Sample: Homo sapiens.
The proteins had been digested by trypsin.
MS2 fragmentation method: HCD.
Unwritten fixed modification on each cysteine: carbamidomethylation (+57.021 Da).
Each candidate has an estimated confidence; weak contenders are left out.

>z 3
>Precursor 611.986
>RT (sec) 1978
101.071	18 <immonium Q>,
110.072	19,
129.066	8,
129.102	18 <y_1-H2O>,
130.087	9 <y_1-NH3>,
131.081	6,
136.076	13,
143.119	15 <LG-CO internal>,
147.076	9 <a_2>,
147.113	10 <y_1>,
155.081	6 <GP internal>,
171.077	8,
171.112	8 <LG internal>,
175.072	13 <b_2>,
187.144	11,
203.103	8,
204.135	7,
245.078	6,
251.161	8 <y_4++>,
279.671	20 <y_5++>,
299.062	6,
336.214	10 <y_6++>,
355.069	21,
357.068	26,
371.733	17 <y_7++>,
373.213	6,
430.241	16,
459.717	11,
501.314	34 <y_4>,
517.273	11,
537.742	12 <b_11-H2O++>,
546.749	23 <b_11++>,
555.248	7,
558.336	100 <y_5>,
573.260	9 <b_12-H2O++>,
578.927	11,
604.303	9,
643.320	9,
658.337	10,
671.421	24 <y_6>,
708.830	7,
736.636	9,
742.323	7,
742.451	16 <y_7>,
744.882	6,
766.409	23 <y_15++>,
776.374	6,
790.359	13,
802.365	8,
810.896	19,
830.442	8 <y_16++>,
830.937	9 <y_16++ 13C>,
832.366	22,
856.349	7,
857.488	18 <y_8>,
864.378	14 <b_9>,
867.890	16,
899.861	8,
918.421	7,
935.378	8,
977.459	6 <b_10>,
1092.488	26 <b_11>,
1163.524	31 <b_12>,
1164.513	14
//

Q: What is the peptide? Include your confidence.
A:
#1 SSQGSRSSSLDALGPTRK, probability 99%